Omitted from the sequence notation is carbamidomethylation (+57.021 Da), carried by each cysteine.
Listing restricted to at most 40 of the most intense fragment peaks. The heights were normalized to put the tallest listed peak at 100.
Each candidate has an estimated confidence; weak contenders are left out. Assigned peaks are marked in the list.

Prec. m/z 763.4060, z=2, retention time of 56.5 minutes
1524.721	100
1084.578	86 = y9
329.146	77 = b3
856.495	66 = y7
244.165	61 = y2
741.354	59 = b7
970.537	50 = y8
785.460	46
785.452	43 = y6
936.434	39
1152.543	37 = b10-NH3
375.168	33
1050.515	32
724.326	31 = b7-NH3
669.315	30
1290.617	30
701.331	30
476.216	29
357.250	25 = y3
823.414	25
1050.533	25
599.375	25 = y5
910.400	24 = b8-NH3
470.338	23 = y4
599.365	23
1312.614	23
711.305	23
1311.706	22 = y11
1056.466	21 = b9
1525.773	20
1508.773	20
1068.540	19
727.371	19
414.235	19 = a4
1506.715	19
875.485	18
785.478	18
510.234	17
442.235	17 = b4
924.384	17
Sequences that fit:
1. DVNLNNAWQ(deam)LIPK (prob. 0.99)
Mods: deamidation on Q9; Chemical formula: C69H108N18O21; Bond coverage: 10 of 12; Source protein: DUF1735 domain-containing protein (D1632_04395, A0A3M7LEB5); Location: 70-82; Organism: Chryseobacterium nematophagum; Precursor neutral mass: 1524.797 Da; Order taken from the database: D1-V2, P12-K13

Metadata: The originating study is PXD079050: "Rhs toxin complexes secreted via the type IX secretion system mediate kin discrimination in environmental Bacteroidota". In terms of species, the sample is from Chryseobacterium nematophagum. The sample: material: culture supernatant (secreted proteins); time: overnight culture; extract: TCA precipitation. Enzymatic digestion was performed using trypsin. Spectra were acquired on timsTOF HT.